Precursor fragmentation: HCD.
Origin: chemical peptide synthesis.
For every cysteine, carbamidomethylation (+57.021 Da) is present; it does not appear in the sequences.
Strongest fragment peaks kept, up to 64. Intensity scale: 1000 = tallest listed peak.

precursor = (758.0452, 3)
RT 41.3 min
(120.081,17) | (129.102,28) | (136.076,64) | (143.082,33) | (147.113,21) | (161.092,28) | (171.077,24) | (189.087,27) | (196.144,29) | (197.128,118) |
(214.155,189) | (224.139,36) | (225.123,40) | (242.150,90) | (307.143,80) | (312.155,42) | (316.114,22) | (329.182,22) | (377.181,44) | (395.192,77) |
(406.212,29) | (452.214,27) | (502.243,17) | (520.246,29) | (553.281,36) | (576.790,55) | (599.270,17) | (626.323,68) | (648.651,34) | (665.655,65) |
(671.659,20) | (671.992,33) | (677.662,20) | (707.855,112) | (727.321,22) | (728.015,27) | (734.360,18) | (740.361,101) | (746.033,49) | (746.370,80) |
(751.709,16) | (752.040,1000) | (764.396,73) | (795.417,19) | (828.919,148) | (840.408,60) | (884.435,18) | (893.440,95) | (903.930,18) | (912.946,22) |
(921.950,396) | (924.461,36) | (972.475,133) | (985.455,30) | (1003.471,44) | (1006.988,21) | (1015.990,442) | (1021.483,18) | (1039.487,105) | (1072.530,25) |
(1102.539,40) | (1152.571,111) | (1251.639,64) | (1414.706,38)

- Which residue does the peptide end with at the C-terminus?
  K, that is, lysine.

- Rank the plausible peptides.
  * QLSTGEELYVIDENKFVCK - near certain

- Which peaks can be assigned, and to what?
  147.113  y1
307.143  y2
406.212  y3
553.281  y4
795.417  y6
924.461  y7
1039.487  y8
520.246  y8^2
1152.571  y9
576.790  y9^2
1251.639  y10
626.323  y10^2
1414.706  y11
707.855  y11^2
764.396  y12^2
828.919  y13^2
893.440  y14^2
921.950  y15^2
972.475  y16^2
648.651  y16^3
1015.990  y17^2
677.662  y17^3
1072.530  y18^2
242.150  b2
329.182  b3
1021.483  b9
129.102  y1-18
884.435  y14-18^2
912.946  y15-18^2
1006.988  y17-18^2
224.139  b2-18
225.123  b2-17
312.155  b3-17
599.270  b6-17
727.321  b7-18
840.408  b8-18
1003.471  b9-18
1102.539  b10-18
214.155  a2
752.040  precursor-18^3
161.092  int(ST-28)
171.077  int(ST-18)
189.087  int(ST)
316.114  int(GEE)
120.081  immonium F
136.076  immonium Y